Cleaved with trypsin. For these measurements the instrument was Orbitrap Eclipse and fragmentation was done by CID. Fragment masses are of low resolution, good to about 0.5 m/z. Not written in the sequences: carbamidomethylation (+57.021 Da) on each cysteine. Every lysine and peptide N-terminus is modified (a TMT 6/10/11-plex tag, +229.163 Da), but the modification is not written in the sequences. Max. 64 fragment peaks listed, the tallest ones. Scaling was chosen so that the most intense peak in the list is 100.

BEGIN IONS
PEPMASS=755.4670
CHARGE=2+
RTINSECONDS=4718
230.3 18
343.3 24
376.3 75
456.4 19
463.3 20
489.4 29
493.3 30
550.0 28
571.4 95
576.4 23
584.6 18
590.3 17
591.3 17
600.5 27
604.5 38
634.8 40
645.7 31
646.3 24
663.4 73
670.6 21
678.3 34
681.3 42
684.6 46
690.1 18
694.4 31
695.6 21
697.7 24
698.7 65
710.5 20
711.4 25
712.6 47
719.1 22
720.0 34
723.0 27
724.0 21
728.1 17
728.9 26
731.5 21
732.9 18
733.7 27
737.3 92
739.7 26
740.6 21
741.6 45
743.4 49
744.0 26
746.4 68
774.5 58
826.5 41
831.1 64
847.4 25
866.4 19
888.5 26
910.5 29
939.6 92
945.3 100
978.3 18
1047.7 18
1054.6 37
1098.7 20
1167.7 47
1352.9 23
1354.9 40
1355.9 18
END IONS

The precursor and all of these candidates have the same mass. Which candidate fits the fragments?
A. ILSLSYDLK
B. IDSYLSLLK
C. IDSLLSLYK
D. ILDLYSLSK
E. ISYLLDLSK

ILDLYSLSK, labeled D.

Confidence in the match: confident
Peaks accounted for:
343.3 → b1
376.3 → y1
456.4 → b2
463.3 → y2
571.4 → b3
576.4 → y3
584.6 → y8^2+
663.4 → y4
746.4 → precursor-H2O^2+
826.5 → y5
847.4 → b5
939.6 → y6
1047.7 → b7
1054.6 → y7
1167.7 → y8